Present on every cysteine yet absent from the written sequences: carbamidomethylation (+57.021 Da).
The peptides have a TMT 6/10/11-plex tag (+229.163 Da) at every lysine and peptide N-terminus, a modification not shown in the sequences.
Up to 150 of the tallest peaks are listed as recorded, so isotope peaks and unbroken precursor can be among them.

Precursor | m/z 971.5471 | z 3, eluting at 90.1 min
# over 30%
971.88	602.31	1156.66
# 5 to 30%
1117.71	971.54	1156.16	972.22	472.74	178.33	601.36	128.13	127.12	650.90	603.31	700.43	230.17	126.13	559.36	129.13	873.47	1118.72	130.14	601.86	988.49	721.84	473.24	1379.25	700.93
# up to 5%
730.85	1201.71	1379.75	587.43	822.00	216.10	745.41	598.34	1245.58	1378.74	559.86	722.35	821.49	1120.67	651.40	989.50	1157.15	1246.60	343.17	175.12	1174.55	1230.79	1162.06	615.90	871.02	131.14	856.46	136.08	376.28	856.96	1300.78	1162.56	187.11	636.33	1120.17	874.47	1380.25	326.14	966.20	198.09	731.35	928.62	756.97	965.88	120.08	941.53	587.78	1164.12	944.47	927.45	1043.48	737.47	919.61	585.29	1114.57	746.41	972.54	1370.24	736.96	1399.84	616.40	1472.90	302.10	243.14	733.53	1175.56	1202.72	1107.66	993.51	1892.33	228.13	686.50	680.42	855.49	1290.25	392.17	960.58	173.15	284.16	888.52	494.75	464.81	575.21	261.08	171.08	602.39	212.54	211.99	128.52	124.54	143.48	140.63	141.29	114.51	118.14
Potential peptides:
1) KVIEASDVVLEVLDARDPLGCR (99%)
Bond coverage: 13 of 21
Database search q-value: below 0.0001
Protein match: Guanine nucleotide-binding protein-like 3 (GNL3, Q9BVP2)
Organism: Homo sapiens
Residues the ladder does not order: I3-E4, A5-D7, L13-D14, A15-D17, P18-L19, G20-C21
Fragment matches: 175.12 y1; 392.17 y3; 602.31 y5; 944.47 y8; 472.74 y8^2+; 636.33 y11^2+; 856.46 y15^2+; 587.43 b1; 686.50 b2; 928.62 b4; 464.81 b4^2+; 1201.71 b7; 601.36 b7^2+; 1300.78 b8; 650.90 b8^2+; 1399.84 b9; 700.43 b9^2+; 756.97 b10^2+; 821.49 b11^2+; 871.02 b12^2+; 1156.16 b17^2+; 585.29 y5-17; 927.45 y8-17; 965.88 p-17^3+; 971.54 p^3+; 343.17 DAR internal; 230.17 whole tag; 126.13 reporter ion; 127.12 reporter ion; 128.13 reporter ion; 129.13 reporter ion; 130.14 reporter ion; 131.14 reporter ion; 473.24 y8^2+ isotope; 601.86 b7^2+ isotope; 603.31 y5 isotope; 651.40 b8^2+ isotope; 700.93 b9^2+ isotope; 822.00 b11^2+ isotope; 856.96 y15^2+ isotope; 1156.66 b17^2+ isotope

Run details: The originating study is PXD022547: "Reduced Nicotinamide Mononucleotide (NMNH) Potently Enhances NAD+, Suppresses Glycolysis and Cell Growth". The sample is from Homo sapiens. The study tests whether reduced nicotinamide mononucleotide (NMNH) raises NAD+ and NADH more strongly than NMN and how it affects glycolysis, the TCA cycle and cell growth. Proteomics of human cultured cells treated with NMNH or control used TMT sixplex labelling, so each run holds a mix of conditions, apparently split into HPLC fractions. The sample: material: cultured cells. Protease used: trypsin. How were the spectra acquired? On Orbitrap Fusion Lumos, using HCD.